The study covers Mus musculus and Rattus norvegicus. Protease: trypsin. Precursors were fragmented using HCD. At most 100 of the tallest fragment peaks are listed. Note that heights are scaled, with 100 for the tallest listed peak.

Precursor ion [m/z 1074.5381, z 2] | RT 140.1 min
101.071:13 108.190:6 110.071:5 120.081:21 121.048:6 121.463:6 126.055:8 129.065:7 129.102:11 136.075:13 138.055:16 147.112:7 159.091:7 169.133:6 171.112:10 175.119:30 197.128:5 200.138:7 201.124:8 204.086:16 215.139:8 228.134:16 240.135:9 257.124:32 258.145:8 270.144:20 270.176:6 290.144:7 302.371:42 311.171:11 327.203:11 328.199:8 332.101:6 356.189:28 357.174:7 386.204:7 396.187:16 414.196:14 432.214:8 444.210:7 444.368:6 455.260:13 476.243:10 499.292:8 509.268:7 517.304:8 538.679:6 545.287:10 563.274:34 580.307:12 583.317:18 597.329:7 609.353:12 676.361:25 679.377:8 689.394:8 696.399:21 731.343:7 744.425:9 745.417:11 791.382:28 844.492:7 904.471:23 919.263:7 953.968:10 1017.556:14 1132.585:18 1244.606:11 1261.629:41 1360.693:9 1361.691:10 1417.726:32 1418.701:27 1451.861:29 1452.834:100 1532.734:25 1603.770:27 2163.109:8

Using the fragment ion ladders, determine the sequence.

The precursor ion at m/z 1074.5381 carries charge 2+, so its neutral mass is 2147.062 Da.

From the C-terminus, the y series, with water plus one proton (19.018) as its origin:
y1 175.119: +156.101 = R
y2 290.144: +115.025 = D
y(n) 476.243: +186.099 = a mass that would fit W, or S + V
y(n) 563.274: +87.031 = S
y(n) 676.361: +113.087 = L/I
y(n) 791.382: +115.021 = D
y(n) 904.471: +113.089 = L/I
y(n) 1017.556: +113.085 = L/I
y(n) 1132.585: +115.029 = D
y(n) 1261.629: +129.044 = E
y(n) 1360.693: +99.064 = V
y(n) 1417.726: +57.033 = G
y(n) 1532.734: +115.008 = D
y(n) 1603.770: +71.036 = A
What remains between the final y ion and the whole peptide (MH+)? 544.30 = an unassigned stretch

b ladder, read from the N-terminal end, beginning with a proton (1.007):
b(n) 432.214: +431.207 = an unassigned stretch
b(n) 545.287: +113.073 = L/I
b(n) 731.343: +186.056 = a mass that would fit A + D, or E + G
b(n) 1244.606: +513.263 = an unassigned stretch

What the steps support is (431.207 Da)LADGVEDLLDLS(186.099 Da)DR; they leave the rest open. Read L as L or I.

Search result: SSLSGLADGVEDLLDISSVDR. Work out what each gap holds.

- SSLSG: calculated 431.202, observed 431.207
- SV: calculated 186.100, observed 186.099
Its calculated mass is 2147.059 Da, and the precursor gives 2147.062.

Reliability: almost certain, 99%
Explained peaks:
| m/z | ion |
|---|---|
| 1261.629 | y11 |
| 563.274 | y5 |
| 1417.726 | y13 |
| 175.119 | y1 |
| 791.382 | y7 |
| 1603.770 | y15 |
| 1532.734 | y14 |
| 676.361 | y6 |
| 904.471 | y8 |
| 270.144 | b3-H2O |
| 1132.585 | y10 |
| 1017.556 | y9 |
| 414.196 | b5-H2O |
| 1244.606 | b13 |
| 476.243 | y4 |
| 1361.691 | y12 isotope |
| 545.287 | b6 |
| 1360.693 | y12 |
| 240.135 | internal LSG-H2O |
| 432.214 | b5 |
| 517.304 | a6 |
| 258.145 | internal LSG |
| 731.343 | b8 |
| 290.144 | y2 |
| 357.174 | b4-H2O |
Likely also present: AGQVVQIPVAEIVVGDIAQIK, charge 2, m/z 1074.12; its peaks: b2 129.065, y1 147.112, b3 257.124, b4 356.189, b5 455.260, b6 583.317, b7 696.399, y7 744.425, y14 1451.861